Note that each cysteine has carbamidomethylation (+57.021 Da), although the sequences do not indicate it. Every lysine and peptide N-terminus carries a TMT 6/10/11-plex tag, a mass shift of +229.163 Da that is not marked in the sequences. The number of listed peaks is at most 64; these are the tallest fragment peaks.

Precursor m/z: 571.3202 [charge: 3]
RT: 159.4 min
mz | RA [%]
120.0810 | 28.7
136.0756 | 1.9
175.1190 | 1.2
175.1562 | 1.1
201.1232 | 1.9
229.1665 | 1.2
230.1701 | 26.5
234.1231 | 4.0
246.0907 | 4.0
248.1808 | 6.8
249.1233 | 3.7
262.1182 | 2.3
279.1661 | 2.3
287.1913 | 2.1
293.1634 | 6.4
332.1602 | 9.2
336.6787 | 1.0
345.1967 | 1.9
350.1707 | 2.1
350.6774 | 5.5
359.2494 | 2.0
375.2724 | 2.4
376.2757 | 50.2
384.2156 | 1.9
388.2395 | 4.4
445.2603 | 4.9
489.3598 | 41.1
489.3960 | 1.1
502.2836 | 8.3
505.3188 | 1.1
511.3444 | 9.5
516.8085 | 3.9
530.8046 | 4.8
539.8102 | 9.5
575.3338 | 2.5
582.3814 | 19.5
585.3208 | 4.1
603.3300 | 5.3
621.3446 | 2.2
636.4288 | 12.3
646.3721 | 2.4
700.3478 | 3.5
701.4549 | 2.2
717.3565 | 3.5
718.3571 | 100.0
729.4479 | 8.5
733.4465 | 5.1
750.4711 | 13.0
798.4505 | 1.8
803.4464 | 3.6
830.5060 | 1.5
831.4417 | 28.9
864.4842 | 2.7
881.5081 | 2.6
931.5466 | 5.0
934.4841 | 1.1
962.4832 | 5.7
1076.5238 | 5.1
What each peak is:
120.0810  Imm-F
230.1701  tag ion
234.1231  NF-CO internal
246.0907  MN internal
262.1182  NF internal
287.1913  b1
359.2494  y1-NH3
376.2757  y1
388.2395  b2
445.2603  b3
489.3598  y2
502.2836  b4
575.3338  a5
585.3208  b5-H2O
603.3300  b5
636.4288  y3
700.3478  b6-H2O
718.3571  b6
733.4465  y4-NH3
750.4711  y4
803.4464  a7
831.4417  b7
864.4842  y5-NH3
881.5081  y5
934.4841  a8
962.4832  b8
1076.5238  b9
Candidate: GTGGTDLMNFLK
P(correct): 99%
Other candidates: nothing close
Modified residues: only the fixed ones; Molecular formula: C70[13C]8H128N16[15N]2O22S; Calculated monoisotopic mass: 1710.9380 Da; Precursor error: +0.4 ppm; Explained intensity: 75%; Protein match: Indoleamine 2,3-dioxygenase 1 (IDO1, P14902); Residues: 378-389; Stretches of unproven order: none

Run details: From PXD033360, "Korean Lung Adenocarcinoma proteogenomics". The sample analysed here came from Homo sapiens. Experimental condition: material: lung tissue; clinical group: never-smoker lung adenocarcinoma without EGFR or ALK alteration; extract: tryptic peptides, high-pH reversed-phase fraction, global proteome; fraction: 10. Digest: trypsin. The spectra come from Q Exactive, and fragmentation was by HCD.